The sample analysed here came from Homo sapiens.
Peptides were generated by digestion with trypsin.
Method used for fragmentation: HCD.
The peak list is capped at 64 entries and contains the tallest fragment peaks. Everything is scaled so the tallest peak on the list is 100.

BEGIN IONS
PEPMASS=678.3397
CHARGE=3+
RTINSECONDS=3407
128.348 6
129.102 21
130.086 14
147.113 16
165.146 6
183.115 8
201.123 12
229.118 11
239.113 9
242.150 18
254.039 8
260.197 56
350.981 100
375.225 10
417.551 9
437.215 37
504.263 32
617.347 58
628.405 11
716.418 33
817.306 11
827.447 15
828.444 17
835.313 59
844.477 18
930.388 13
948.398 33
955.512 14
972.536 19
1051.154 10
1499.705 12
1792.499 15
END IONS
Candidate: IDEM[Oxidation]SQDILQQVLEDIK
Probability: 99%
Other contenders: nothing close
Source protein: Protein FAM200C (FAM200C, Q8IZ13)
Taxon: Homo sapiens
Observed mass: 2031.997 Da
Order taken from the database: I1-D2, E3-D7
Fragment ions:
129.10: y1-H2O
130.09: y1-NH3
147.11: y1
201.12: a2
229.12: b2
242.15: int LQ
260.20: y2
375.23: y3
504.26: y4
617.35: y5
716.42: y6
817.31: b7-H2O
827.45: y7-NH3
835.31: b7
844.48: y7
930.39: b8-H2O
948.40: b8
955.51: y8-NH3
972.54: y8